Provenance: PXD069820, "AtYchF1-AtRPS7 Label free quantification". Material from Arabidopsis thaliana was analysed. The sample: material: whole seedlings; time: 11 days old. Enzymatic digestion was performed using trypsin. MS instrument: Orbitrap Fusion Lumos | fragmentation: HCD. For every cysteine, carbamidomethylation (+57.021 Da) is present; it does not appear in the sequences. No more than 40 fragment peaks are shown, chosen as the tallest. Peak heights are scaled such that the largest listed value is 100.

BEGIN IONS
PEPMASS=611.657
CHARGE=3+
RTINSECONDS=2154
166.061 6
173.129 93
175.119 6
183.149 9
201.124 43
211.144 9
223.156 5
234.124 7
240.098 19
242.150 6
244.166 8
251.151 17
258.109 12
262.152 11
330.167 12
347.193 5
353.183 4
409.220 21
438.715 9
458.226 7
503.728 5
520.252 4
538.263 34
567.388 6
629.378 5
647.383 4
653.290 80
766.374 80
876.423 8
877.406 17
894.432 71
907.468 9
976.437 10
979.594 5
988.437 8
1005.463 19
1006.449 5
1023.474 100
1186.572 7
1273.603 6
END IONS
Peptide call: LHPIVSPISEFEHAEK
Posterior probability: 0.90
Modifications: none
Intensity explained: 9%
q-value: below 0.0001
Neutral mass: 1831.949 Da
Ion assignments: 251.151 (b2); 330.167 (y3-NH3); 976.437 (y8); 1186.572 (y10); 1273.603 (y11); 347.193 (y3); 223.156 (a2); 629.378 (b6-H2O); 647.383 (b6)